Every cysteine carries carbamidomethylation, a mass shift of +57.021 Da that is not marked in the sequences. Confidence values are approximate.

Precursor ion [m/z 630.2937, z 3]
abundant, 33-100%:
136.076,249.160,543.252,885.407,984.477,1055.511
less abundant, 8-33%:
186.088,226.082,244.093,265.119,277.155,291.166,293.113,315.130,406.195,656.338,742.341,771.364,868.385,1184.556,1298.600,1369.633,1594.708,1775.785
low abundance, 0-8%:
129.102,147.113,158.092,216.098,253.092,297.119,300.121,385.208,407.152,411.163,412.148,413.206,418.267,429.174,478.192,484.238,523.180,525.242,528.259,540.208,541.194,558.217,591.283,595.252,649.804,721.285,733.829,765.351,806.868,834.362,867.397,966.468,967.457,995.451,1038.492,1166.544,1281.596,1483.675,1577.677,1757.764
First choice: IYENANEAVNDIHDGSK, 99%
Mods: none
Elemental formula: C79H121N23O31
Calculated mass: 1887.8599 Da
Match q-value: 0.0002
Species: Trichoplusia ni
Stretches of unproven order: G15-S16
What each peak is: {"147.113": "y1", "291.166": "y3", "543.252": "y5", "656.338": "y6", "771.364": "y7", "885.407": "y8", "984.477": "y9", "1055.511": "y10", "528.259": "y10²⁺", "1184.556": "y11", "1298.600": "y12", "649.804": "y12²⁺", "1369.633": "y13", "806.868": "y15²⁺", "1775.785": "y16", "277.155": "b2", "406.195": "b3", "591.283": "b5", "834.362": "b7", "1483.675": "b13", "742.341": "b13²⁺", "129.102": "y1-H2O", "525.242": "y5-H2O", "867.397": "y8-H2O", "868.385": "y8-NH3", "966.468": "y9-H2O", "967.457": "y9-NH3", "1038.492": "y10-NH3", "1166.544": "y11-H2O", "1594.708": "y15-H2O", "1757.764": "y16-H2O", "733.829": "b13-NH3²⁺", "249.160": "a2", "158.092": "internal-NA-CO", "186.088": "internal-NA", "216.098": "internal-EN-CO", "226.082": "internal-EN-H2O", "244.093": "internal-EN", "253.092": "internal-HD", "265.119": "internal-YE-CO", "293.113": "internal-YE", "297.119": "internal-ENA-H2O", "315.130": "internal-ENA", "429.174": "internal-ENAN", "478.192": "internal-YENA", "136.076": "Imm-Y"}

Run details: Species listed for the study: Spodoptera frugiperda and Trichoplusia ni. Sample conditions: strain: High Five; material: cells; extract: tryptic peptides, high pH reversed-phase prefractionated; method: MaxQuant Andromeda peak list, HCD FTMS. The proteins were cleaved with trypsin. Charge deconvolution was applied to those fragments whose charge was readable.